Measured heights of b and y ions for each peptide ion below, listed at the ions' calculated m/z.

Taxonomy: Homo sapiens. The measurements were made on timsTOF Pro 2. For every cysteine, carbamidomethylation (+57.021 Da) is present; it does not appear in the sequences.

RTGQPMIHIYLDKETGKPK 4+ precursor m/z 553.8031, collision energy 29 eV
222.122 244 b4^2
244.166 245 y2
258.156 152 b2
265.668 127 y5^2
270.648 144 b5^2
315.178 302 b3
336.168 104 b6^2
372.261 153 y3
392.710 207 b7^2
394.237 221 y7^2
429.282 109 y4
443.236 858 b4
451.751 218 y8^2
461.240 999 b8^2
508.293 251 y9^2
517.782 504 b9^2
530.330 729 y5
540.289 70 b5
589.824 700 y10^2
599.313 562 b10^2
646.366 428 y11^2
655.856 218 b11^2
659.372 345 y6
671.329 555 b6
713.369 524 b12^2
714.896 461 y12^2
771.438 190 y13^2
777.417 159 b13^2
784.413 532 b7
787.467 121 y7
836.958 161 y14^2
841.938 144 b14^2
885.485 325 y15^2
902.494 193 y8
921.472 132 b8
1015.578 150 y9
1034.556 162 b9
1178.642 153 y10
1197.620 188 b10
1291.726 64 y11
1310.704 84 b11

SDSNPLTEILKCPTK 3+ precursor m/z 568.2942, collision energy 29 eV
203.066 126 b2
345.213 372 y3
494.778 296 y8^2
505.244 180 y4
545.302 306 y9^2
599.819 78 b11^2
601.844 293 y10^2
633.339 121 y5
650.371 999 y11^2
707.392 592 y12^2
746.423 250 y6
750.908 293 y13^2
808.422 347 y14^2
844.368 255 b8
859.507 33 y7
988.550 187 y8
1089.597 167 y9
1299.734 185 y11

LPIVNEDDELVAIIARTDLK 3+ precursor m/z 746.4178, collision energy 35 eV
260.197 999 y2
324.228 564 b3
423.297 496 b4
500.811 686 y9^2
537.340 340 b5
550.345 802 y10^2
632.373 605 y5
666.382 503 b6
703.410 619 y6
728.922 727 y13^2
786.436 768 y14^2
816.494 415 y7
850.957 625 y15^2
896.436 578 b8
907.978 734 y16^2
929.578 95 y8
957.513 612 y17^2
989.528 870 b18^2
1000.615 503 y9
1014.055 748 y18^2
1025.479 646 b9
1062.581 788 y19^2
1099.683 258 y10
1212.767 578 y11
1308.668 258 b12

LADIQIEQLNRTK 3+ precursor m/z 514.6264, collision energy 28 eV
248.160 85 y2
300.155 163 b3
380.227 67 y6^2
404.262 87 y3
413.239 47 b4
444.749 48 y7^2
501.291 155 y8^2
518.305 130 y4
541.298 228 b5
565.320 226 y9^2
621.862 432 y10^2
631.389 266 y5
654.382 56 b6
679.375 990 y11^2
698.383 60 b12^2
714.894 999 y12^2
759.447 437 y6
783.425 39 b7
888.490 371 y7
911.483 60 b8
1001.574 211 y8
1129.632 71 y9
1242.716 32 y10

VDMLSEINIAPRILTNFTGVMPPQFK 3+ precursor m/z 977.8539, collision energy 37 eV
346.143 710 b3
459.227 639 b4
546.259 360 b5
616.345 421 y5
670.356 629 b12^2
675.302 558 b6
740.387 112 y13^2
747.386 624 y6
783.440 669 b14^2
788.386 467 b7
833.963 456 b15^2
846.454 436 y7
902.429 385 b8
903.476 188 y8
923.506 477 y16^2
959.024 558 y17^2
964.519 294 b17^2
1004.523 933 y9
1015.043 56 b18^2
1015.513 375 b9
1015.566 548 y18^2
1072.588 999 y19^2
1086.550 533 b10
1093.088 472 b20^2
1129.130 446 y20^2
1158.608 350 b21^2
1193.651 385 y21^2
1237.167 294 y22^2
1265.635 375 y11
1293.709 603 y23^2
1359.229 401 y24^2
1366.682 238 y12
1565.872 254 b14

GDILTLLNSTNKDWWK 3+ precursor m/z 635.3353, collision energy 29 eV
286.140 186 b3
333.192 312 y2
399.224 235 b4
500.271 195 b5
519.271 143 y3
589.783 375 y9^2
613.356 320 b6
634.298 209 y4
635.854 412 b12^2
646.325 249 y10^2
702.867 160 y11^2
753.391 784 y12^2
762.393 235 y5
809.933 999 y13^2
866.475 286 y14^2
876.436 306 y6
977.484 200 y7
1142.605 226 b11
1178.559 66 y9
1291.643 155 y10

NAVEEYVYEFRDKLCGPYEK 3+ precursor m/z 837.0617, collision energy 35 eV
285.156 645 b3
414.198 494 b4
543.241 354 b5
593.293 558 y5
700.828 651 b11^2
706.304 389 b6
706.853 383 y11^2
771.375 662 y12^2
805.373 378 b7
822.389 941 b13^2
852.906 697 y13^2
866.408 372 y7
902.440 703 y14^2
958.946 598 b15^2
968.436 546 b8
983.972 825 y15^2
1048.493 401 y16^2
1113.015 999 y17^2
1117.515 500 b18^2
1162.549 621 y18^2
1198.067 314 y19^2